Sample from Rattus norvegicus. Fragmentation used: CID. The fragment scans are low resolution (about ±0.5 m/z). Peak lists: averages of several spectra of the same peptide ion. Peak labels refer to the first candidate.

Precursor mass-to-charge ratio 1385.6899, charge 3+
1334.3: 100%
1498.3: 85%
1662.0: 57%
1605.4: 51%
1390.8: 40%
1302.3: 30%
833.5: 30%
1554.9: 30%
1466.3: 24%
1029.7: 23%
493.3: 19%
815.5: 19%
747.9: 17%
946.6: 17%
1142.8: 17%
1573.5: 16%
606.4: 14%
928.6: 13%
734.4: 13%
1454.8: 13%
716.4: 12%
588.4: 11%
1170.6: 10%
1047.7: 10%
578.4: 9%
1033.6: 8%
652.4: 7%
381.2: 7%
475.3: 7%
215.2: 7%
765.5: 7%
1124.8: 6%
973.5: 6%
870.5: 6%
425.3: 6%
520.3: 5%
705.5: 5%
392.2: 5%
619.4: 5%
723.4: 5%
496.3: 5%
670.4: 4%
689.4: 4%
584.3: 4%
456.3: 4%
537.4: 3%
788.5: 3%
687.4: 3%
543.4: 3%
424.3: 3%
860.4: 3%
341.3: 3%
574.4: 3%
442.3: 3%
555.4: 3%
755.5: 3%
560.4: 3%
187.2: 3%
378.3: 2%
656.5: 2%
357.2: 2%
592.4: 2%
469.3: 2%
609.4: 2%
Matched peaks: y3 +M(ox)SK = 381.2, y4 +D = 496.3, y5 +I = 609.4, y6 +N = 723.4, y7 +F = 870.5, y8 +Y = 1033.6, y9 +H = 1170.6, y12(2+) +PNI = 747.9, y22(2+) = 1334.3, y23(2+) +L = 1390.8, y24(2+) +Q = 1454.8, y25(2+) +S = 1498.3, y26(2+) +L = 1554.9, y27(2+) +T = 1605.4, y28(2+) +L = 1662.0, b2 +TL = 215.2, b3 +Y = 378.3, b4 +D = 493.3, b5 +I = 606.4, b6 +Q = 734.4, b7 +V = 833.5, b8 +L = 946.6, b9 +T = 1047.7, y5-NH3 = 592.4, y6-H2O = 705.5, b4-H2O = 475.3, b5-H2O = 588.4, b6-H2O = 716.4, b7-H2O = 815.5, b8-H2O = 928.6, b9-H2O = 1029.7, b10-H2O = 1142.8, a2 = 187.2, a5 = 578.4
Suggested sequence: TLYDIQVLTLSQLPEIEDM(ox)EISLPNIHYFNIDM(ox)SK
Probability correct: 99%
Modified residues: oxidation on M19 and oxidation on M33 | Matched intensity: 79% | Bonds covered: 20 of 34 | Source protein: Uricase (Uox, P09118) | Species: Rattus norvegicus | Order not fixed by the main ion series: T1-L2, P14-L23, P24-I26, M33-K35